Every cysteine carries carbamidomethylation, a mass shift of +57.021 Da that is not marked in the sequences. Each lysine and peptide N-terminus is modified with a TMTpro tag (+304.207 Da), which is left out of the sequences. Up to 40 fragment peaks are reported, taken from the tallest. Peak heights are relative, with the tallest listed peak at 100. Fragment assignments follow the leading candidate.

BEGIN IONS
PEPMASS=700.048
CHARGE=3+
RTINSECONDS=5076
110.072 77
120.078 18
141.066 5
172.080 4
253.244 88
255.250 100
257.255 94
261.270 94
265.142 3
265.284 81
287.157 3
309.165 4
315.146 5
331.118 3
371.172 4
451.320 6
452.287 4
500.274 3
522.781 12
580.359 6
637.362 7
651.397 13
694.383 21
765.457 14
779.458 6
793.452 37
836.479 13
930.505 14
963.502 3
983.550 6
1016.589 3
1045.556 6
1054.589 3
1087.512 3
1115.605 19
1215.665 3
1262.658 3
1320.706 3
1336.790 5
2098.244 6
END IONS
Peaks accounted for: imm. H = 110.07, y1 = 451.32, b1 = 452.29, b7(2+) = 522.78, y2 = 580.36, b3 = 637.36, y3 = 651.40, b4 = 694.38, a5 = 765.46, y4 = 779.46, b5 = 793.45, y5 = 836.48, b6 = 930.51, y6 = 983.55, y7 = 1054.59, b9 = 1262.66
Call: FGQGVHNAFGQAEK
Certainty: 0.99
Molecular formula: C82[13C]14H146N22[15N]4O26 | Bonds covered: 12 of 13 | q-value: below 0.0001

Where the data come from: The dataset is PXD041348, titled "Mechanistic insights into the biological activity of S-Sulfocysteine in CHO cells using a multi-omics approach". Species of origin: Cricetulus griseus. Proteins were cut into peptides with trypsin. MS instrument: timsTOF Pro.